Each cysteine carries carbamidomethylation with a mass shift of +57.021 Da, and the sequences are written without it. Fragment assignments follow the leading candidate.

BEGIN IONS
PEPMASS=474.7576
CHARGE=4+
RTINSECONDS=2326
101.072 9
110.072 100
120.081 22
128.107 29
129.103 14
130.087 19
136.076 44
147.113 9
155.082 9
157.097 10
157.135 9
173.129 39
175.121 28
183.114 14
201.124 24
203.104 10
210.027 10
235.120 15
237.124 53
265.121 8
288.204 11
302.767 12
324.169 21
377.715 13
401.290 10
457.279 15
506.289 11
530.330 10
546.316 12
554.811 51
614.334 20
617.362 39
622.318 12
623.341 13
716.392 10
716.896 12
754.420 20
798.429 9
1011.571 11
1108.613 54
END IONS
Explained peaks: 110.072 imm H; 136.076 imm Y; 155.082 PG internal; 173.129 a2; 175.121 y1; 183.114 b2-H2O; 201.124 b2; 203.104 TT internal; 235.120 HP internal; 237.124 TY-CO internal; 265.121 TY internal; 288.204 y2; 324.169 SVH internal; 377.715 y6++; 401.290 y3; 506.289 y9++; 530.330 y4; 554.811 y10++; 614.334 y11-H2O++; 617.362 y5; 623.341 y11++; 716.392 y13++; 716.896 y13++ 13C; 754.420 y6; 1011.571 y9; 1108.613 y10
Match: VTTYSVHPGTVHSELIR - 0.99
Modifications: none
Elemental formula: C84H134N24O26
Calculated monoisotopic mass: 1894.9901 Da
Precursor error: +5.9 ppm
Measured neutral mass: 1895.001 Da

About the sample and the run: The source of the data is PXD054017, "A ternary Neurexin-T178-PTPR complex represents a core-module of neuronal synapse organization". Species listed for the study: Mus musculus and Rattus norvegicus. Proteolysis was carried out with trypsin. Fragmentation technique: HCD.